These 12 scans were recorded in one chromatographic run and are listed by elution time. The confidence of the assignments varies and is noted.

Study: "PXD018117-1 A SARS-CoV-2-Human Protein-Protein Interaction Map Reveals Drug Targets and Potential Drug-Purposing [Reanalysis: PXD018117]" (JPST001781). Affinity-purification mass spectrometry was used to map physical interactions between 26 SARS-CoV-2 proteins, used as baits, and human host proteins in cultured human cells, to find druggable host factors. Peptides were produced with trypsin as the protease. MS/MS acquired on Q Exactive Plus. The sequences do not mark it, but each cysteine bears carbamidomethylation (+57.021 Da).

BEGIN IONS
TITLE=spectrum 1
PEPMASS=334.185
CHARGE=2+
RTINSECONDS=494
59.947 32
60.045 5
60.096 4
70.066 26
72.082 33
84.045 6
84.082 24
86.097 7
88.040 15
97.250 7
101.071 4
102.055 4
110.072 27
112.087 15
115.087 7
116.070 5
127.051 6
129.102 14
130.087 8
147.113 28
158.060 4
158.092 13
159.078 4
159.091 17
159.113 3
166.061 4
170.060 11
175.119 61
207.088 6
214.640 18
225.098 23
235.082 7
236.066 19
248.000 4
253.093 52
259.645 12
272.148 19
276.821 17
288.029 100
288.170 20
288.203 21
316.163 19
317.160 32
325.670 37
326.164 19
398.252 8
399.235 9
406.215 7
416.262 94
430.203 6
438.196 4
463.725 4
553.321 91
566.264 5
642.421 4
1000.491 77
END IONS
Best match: not identified

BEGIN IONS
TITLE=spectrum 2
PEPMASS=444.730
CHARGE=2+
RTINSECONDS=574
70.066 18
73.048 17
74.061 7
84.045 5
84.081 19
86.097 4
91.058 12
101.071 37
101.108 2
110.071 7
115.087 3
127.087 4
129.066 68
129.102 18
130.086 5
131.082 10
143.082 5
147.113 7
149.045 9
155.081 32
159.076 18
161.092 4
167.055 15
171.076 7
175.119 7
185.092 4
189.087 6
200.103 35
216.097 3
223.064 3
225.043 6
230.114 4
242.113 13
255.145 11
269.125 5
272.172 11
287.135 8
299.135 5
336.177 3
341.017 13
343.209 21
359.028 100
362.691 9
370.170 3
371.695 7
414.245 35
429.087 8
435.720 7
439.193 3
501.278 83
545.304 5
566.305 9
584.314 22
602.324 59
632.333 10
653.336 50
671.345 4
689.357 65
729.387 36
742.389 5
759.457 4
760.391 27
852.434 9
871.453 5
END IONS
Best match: AGASAAGDLR
Certainty: 55%
Interpreted peaks: {"y1": 175.12, "y6": 602.32, "y7": 689.36, "y8": 760.39, "b2": 129.07, "b3": 200.10, "b4": 287.14, "y6-H2O": 584.31, "y7-H2O": 671.35, "y7-H2O²⁺": 336.18, "y8-H2O": 742.39, "y8-H2O²⁺": 371.70, "b4-H2O": 269.13, "a2": 101.07, "prec-H2O²⁺": 435.72, "internal GAS": 216.10, "internal ASA": 230.11, "immonium L/I": 86.10}

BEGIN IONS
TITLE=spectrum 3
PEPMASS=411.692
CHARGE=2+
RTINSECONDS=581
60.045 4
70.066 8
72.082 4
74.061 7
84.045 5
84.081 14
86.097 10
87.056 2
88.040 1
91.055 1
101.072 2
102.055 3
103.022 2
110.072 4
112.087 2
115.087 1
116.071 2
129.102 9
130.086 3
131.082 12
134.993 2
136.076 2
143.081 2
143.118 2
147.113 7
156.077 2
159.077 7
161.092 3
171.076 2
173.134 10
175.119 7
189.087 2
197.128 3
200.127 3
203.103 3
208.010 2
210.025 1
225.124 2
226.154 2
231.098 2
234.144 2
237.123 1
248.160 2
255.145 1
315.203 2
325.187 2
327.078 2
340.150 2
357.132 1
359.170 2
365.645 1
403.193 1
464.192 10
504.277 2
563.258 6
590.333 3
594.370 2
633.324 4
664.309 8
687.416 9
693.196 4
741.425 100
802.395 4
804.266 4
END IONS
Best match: SATVCER
Certainty: 50%
Interpreted peaks: {"y1": 175.12, "y3": 464.19, "y4": 563.26, "y5": 664.31, "b2": 159.08, "y6-H2O²⁺": 359.17, "a1": 60.05, "a2": 131.08, "immonium V": 72.08, "immonium T": 74.06, "immonium E-H2O": 84.05, "immonium E": 102.06, "immonium R-NH3": 112.09}

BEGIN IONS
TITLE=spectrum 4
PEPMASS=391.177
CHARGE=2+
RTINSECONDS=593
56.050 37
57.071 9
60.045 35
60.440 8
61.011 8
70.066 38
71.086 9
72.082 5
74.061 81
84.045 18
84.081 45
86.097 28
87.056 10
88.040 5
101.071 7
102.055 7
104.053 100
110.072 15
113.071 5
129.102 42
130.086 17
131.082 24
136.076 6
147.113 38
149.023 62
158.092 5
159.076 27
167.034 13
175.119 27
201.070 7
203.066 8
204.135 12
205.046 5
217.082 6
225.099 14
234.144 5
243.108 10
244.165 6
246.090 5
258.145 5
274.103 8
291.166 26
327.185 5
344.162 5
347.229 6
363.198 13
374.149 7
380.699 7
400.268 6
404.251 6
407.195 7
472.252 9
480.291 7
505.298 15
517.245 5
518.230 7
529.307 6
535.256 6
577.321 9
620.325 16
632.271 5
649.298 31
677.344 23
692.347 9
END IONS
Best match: no peptide assigned

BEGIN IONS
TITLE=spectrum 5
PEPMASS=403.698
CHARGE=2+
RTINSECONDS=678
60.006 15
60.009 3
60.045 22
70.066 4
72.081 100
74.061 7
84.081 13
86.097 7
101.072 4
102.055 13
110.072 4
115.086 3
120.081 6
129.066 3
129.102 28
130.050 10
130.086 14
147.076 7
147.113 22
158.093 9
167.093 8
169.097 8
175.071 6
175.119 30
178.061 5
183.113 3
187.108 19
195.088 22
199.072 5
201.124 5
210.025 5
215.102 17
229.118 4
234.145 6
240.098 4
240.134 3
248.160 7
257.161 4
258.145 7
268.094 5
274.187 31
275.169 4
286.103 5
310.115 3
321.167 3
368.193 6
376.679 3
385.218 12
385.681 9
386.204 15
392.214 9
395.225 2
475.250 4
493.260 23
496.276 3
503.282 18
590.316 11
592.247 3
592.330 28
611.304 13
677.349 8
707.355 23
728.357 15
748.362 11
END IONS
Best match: [Acetyl]-SSSVEQK
Certainty: 85%
Chemical formula: C32H55N9O15 | Monoisotopic mass: 805.3818 Da | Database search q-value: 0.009 | Order taken from the database: V4-E5
Interpreted peaks: {"y1": 147.11, "y2": 275.17, "y4": 503.28, "y5": 590.32, "y6": 677.35, "b1": 130.05, "y1-H2O": 129.10, "y1-NH3": 130.09, "y2-H2O": 257.16, "y2-NH3": 258.15, "y3-H2O": 386.20, "b2-H2O": 199.07, "b3-H2O": 286.10, "a1": 102.06, "immonium S": 60.05, "immonium V": 72.08, "immonium K-NH3": 84.08, "immonium Q": 101.07}

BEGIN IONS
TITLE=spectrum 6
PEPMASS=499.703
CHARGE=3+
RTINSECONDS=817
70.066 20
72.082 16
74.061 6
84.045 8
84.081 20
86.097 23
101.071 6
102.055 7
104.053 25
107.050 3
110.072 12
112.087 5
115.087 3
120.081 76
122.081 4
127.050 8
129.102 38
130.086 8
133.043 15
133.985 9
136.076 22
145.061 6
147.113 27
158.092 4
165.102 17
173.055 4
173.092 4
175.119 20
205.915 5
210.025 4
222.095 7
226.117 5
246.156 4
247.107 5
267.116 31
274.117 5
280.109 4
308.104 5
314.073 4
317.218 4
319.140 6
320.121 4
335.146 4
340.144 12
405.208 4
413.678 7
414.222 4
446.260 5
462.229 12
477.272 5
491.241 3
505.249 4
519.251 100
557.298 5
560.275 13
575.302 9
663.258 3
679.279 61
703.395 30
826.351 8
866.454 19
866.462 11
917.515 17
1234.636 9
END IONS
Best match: no reliable match
Several fragments fit a peptide of similar m/z: GDFCGGTER [z=2] - b2 173.06, y1 175.12, b3 320.12, y3 405.21, y4 462.23, y5 519.25, y6 679.28, y7 826.35

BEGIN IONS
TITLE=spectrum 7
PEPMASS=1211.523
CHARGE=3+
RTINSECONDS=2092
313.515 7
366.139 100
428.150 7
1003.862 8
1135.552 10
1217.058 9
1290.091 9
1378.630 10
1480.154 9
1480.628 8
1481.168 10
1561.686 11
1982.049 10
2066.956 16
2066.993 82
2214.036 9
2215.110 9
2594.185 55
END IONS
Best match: none found

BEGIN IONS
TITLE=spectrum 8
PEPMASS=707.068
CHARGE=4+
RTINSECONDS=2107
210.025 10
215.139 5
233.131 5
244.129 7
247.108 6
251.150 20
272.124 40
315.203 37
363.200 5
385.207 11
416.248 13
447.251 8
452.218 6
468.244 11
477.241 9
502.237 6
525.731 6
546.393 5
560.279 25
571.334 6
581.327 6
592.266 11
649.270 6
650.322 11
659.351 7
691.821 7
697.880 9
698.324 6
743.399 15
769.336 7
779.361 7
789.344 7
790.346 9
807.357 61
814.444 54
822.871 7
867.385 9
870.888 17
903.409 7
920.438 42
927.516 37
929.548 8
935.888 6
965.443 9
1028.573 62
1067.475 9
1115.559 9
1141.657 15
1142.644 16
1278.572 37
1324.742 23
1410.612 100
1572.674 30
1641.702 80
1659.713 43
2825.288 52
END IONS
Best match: LHDELTGHM[Oxidation]LDMYSVM[Oxidation]LTNDNTSR
Certainty: 95%
Chemical formula: C116H185N33O43S3 | Monoisotopic mass: 2824.2466 Da | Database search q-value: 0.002 | Order taken from the database: L1-H2, D3-H8, L10-D11, M12-Y13, T18-N19, T22-R24
Interpreted peaks: {"y3": 363.20, "y4": 477.24, "y5": 592.27, "y7": 807.36, "y8": 920.44, "y9": 1067.48, "b2": 251.15, "b8²⁺": 452.22, "b9²⁺": 525.73, "b11": 1278.57, "b13": 1572.67, "b14": 1659.71, "y7-H2O": 789.34, "y8-NH3": 903.41, "b14-H2O": 1641.70, "b15-H2O²⁺": 870.89}

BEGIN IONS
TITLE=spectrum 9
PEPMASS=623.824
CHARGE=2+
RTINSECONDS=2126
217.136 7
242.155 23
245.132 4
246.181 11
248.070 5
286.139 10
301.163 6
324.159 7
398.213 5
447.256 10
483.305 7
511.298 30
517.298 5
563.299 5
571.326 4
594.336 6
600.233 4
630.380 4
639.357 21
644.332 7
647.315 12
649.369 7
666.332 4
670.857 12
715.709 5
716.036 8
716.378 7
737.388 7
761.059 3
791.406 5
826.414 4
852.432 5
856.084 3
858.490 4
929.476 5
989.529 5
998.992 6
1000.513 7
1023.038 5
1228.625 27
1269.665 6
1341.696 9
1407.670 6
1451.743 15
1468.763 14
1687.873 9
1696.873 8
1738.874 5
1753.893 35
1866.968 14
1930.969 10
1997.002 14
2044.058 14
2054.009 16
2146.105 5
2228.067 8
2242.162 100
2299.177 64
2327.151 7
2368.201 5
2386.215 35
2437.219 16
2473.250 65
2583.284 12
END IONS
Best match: QEMDLLLQEK
Certainty: 65%
Interpreted peaks: {"y4": 517.30, "y5": 630.38, "y7": 858.49, "y8": 989.53, "b5-NH3": 600.23, "b7-NH3": 826.41}
Probably mixed in: SRGPIQSSGPTIQDYLNRPRPTWEEVK [z=5] - y2 246.18, b3 301.16, b4 398.21, b5 511.30, b6 639.36, y15 1930.97, y16 2044.06, y18 2242.16, y19 2299.18, y20 2386.22, y21 2473.25

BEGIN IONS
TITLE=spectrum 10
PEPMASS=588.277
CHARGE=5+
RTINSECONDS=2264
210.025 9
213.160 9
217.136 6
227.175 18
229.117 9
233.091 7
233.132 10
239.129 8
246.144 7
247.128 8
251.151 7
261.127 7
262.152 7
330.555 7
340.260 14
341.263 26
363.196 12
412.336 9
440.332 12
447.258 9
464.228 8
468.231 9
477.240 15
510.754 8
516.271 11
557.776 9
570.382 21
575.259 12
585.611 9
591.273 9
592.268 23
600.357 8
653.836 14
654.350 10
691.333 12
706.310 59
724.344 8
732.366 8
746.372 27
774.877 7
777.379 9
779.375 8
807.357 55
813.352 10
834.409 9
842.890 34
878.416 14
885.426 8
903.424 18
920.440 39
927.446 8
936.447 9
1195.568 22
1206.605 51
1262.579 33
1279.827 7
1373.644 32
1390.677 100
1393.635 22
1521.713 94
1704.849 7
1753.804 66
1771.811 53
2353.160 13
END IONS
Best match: KLHDELTGHMLDMYSVM[Oxidation]LTNDNTSR
Certainty: 99%
Chemical formula: C122H197N35O43S3 | Monoisotopic mass: 2936.3467 Da | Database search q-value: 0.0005 | Order taken from the database: K1-H9, M10-D12, V16-M17, S24-R25
Interpreted peaks: {"y2": 262.15, "y3": 363.20, "y4": 477.24, "y4²⁺": 239.13, "y5": 592.27, "y6": 706.31, "y7": 807.36, "y8": 920.44, "b9²⁺": 516.27, "b12": 1390.68, "b12³⁺": 464.23, "b13": 1521.71, "b14²⁺": 842.89, "b15": 1771.81, "b15³⁺": 591.27, "y8-NH3": 903.42, "y10-NH3²⁺": 575.26, "b12-NH3": 1373.64, "b15-H2O": 1753.80, "internal LD": 229.12, "internal M[Oxidation]L-CO": 233.13, "internal LH": 251.15, "internal M[Oxidation]L": 261.13}

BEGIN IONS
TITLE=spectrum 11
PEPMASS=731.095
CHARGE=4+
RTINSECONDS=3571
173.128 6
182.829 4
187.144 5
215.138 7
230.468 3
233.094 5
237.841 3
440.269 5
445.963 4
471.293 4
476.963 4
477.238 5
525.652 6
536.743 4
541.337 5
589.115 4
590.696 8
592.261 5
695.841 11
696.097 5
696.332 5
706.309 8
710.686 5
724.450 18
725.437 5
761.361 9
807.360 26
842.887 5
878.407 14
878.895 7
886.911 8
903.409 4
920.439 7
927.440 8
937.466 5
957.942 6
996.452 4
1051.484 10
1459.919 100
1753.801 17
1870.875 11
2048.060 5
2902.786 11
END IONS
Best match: KLHDELTGHMLDMYSVMLTNDNTSR
Certainty: 90%
Chemical formula: C122H197N35O42S3 | Monoisotopic mass: 2920.3517 Da | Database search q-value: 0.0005 | Order taken from the database: K1-D12, S15-V16, N22-R25
Interpreted peaks: {"y4": 477.24, "y5": 592.26, "y6": 706.31, "y7": 807.36, "y8": 920.44, "y9": 1051.48, "b12²⁺": 695.84, "b13²⁺": 761.36, "b14²⁺": 842.89, "b16": 1870.88, "y8-NH3": 903.41, "b15-H2O": 1753.80, "b16-NH3²⁺": 927.44}

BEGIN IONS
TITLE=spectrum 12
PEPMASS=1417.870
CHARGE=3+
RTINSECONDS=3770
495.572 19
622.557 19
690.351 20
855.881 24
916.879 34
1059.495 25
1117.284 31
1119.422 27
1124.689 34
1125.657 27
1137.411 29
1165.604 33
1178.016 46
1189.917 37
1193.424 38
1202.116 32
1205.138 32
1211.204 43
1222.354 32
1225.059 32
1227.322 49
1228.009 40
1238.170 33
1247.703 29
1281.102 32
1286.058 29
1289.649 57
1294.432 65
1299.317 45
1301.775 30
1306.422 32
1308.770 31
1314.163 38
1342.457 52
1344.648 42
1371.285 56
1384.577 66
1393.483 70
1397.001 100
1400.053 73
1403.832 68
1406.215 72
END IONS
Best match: no peptide assigned